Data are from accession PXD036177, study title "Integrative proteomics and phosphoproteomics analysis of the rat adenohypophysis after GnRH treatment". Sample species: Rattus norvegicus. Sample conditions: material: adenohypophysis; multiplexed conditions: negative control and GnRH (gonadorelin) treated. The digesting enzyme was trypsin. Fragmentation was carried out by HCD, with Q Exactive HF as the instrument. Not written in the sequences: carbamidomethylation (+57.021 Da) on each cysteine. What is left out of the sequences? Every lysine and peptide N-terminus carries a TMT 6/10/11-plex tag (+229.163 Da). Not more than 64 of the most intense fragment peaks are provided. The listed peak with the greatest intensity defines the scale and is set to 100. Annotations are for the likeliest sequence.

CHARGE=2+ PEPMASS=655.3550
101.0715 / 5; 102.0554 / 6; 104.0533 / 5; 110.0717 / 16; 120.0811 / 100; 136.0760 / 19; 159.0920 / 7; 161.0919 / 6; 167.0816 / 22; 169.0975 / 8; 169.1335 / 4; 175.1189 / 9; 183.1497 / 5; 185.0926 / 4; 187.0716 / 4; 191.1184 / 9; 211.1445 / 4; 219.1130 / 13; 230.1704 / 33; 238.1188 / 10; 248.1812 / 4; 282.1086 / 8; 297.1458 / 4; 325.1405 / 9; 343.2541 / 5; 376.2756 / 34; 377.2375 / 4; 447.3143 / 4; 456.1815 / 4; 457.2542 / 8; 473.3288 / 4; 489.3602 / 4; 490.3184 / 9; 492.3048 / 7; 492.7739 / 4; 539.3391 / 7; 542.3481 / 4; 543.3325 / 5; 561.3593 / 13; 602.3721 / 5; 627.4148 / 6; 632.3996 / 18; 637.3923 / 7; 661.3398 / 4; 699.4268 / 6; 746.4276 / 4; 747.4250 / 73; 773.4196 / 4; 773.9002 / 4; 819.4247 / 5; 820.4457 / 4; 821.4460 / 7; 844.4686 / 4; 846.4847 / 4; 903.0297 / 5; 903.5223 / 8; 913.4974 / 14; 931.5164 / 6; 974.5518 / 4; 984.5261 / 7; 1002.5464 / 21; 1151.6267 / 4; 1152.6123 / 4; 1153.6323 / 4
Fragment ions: y(2) +AA at 161.0919 | b(3) +AFL at 561.3593 | b(4) +A at 632.3996 | b(5) +D at 747.4250 | b(6) +P at 844.4686 | b(7) +S at 931.5164 | b(8) +A at 1002.5464 | b(7)-H2O at 913.4974 | b(8)-H2O at 984.5261 | a(8) at 974.5518 | imm. F at 120.0811 | intact tag at 230.1704
Peptide call: AFLADPSAFAA 99%
PTMs: only the fixed ones
Formula: C59[13C]4H93N12[15N]O17
Calculated monoisotopic mass: 1308.6917 Da
Precursor error: +2.9 ppm
Backbone bonds with an ion: 7 of 10
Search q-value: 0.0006